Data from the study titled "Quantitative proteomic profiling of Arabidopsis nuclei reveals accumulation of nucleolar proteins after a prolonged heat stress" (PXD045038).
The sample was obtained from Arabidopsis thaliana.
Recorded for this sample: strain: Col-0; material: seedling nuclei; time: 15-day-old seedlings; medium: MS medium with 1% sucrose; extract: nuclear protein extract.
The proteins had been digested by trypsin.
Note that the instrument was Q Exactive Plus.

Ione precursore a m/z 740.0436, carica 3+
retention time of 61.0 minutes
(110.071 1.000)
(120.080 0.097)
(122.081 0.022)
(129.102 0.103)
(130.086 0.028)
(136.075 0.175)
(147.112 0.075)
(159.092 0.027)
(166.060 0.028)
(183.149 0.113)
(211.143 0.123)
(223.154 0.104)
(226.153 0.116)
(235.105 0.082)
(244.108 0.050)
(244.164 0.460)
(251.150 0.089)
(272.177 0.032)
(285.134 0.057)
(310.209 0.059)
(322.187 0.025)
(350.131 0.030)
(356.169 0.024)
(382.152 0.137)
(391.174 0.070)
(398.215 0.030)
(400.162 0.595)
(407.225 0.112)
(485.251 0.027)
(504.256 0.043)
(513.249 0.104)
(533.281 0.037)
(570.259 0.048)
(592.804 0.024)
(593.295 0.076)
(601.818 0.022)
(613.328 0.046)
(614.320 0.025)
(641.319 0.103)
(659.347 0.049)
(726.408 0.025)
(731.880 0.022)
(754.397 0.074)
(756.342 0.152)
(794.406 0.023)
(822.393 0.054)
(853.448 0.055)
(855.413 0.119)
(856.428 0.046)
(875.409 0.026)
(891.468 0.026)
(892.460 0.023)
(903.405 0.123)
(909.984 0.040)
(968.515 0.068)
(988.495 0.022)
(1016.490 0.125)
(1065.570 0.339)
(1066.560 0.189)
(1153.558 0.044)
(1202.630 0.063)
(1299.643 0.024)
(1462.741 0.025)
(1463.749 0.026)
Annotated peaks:
147.112: y1 +K
244.164: y2 +P
407.225: y3 +Y
593.295: y5 +GE
855.413: y7 +VY
968.515: y8 +L
1065.570: y9 +P
533.281: y9 2+
1202.630: y10 +H
601.818: y10 2+
853.448: y14 2+
909.984: y15 2+ +I
400.162: b3 +DFH
513.249: b4 +I
570.259: b5 +G
756.342: b6 +W
903.405: b7 +F
1016.490: b8 +I
1153.558: b9 +H
1462.741: b12 +PLV
731.880: b12 2+
129.102: y1-H2O
130.086: y1-NH3
226.153: y2-H2O
592.804: y10-H2O 2+
382.152: b3-H2O
235.105: a2
485.251: a4
875.409: a7
988.495: a8
183.149: PL-CO internal
211.143: PL internal
223.154: HI-CO internal
244.108: GW internal
251.150: HI internal
285.134: FH internal
310.209: PLV internal
350.131: YGE internal
391.174: GWF internal
398.215: FHI internal
504.256: IGWF internal
110.071: imm. H
120.080: imm. F
136.075: imm. Y
159.092: imm. W
1463.749: b12 iso1
Match: DFHIGWFIHPLVYGEYPK
Estimated confidence: confident
Modified residues: none | Monoisotopic mass: 2217.1047 Da | Mass error: +1.9 ppm | Explained intensity: 86% | Precursor neutral mass: 2217.109 Da | Order not fixed by the main ion series: D1-H3, G14-E15